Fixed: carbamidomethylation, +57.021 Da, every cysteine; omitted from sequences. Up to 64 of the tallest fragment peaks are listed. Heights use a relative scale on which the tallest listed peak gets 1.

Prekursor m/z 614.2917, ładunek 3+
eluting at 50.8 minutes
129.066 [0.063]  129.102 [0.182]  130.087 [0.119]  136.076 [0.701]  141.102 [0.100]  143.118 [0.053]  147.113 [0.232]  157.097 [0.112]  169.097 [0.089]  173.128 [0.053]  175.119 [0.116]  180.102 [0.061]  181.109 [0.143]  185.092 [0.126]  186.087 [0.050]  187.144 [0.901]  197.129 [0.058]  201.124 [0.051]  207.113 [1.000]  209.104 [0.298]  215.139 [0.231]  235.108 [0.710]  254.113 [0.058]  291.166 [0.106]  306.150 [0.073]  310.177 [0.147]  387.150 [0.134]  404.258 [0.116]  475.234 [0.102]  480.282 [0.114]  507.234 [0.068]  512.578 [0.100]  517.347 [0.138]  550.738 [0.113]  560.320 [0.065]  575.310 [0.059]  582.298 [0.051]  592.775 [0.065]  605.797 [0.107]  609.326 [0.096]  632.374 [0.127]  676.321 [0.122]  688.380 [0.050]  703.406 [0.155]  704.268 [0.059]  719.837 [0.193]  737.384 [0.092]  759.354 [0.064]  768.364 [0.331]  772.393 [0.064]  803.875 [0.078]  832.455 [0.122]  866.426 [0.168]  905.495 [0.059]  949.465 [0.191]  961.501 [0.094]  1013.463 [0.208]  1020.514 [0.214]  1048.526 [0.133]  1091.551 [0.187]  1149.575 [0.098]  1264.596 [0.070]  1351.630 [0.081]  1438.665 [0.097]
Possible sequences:
1. AYAPSSDTSEEADLTRK, probability 99%
Theoretical neutral mass: 1839.8487 Da
Precursor error: +2.5 ppm
Bonds covered: 14 of 16
Protein match: WD_REPEATS_REGION domain-containing protein (sec-31, G5EFY6)
Position in protein: 426-442
Protein's organism: Caenorhabditis elegans
Neutral mass: 1839.853 Da
Peak annotations: 129.102 is y1-18, 130.087 is y1-17, 136.076 is immonium Y, 141.102 is int AP-28, 147.113 is y1, 157.097 is int PS-28, 169.097 is int AP, 185.092 is int PS, 207.113 is a2, 235.108 is b2, 387.150 is int PSSD, 404.258 is y3, 512.578 is y14^3, 517.347 is y4, 632.374 is y5, 676.321 is y12^2, 703.406 is y6, 719.837 is y13^2, 759.354 is y14-18^2, 768.364 is y14^2, 803.875 is y15^2, 832.455 is y7, 961.501 is y8, 1048.526 is y9, 1149.575 is y10, 1264.596 is y11, 1351.630 is y12, 1438.665 is y13
Another precursor seems to contribute: TLM[+15.9949]EQEGLYK (2+), giving 215.139 is b2, 310.177 is y2, 480.282 is y4, 609.326 is y5, 737.384 is y6, 866.426 is y7, 1013.463 is y8

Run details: Species in the dataset: Caenorhabditis elegans and Homo sapiens. Enzyme: trypsin. Spectra were acquired by HCD fragmentation; the instrument was Q Exactive HF.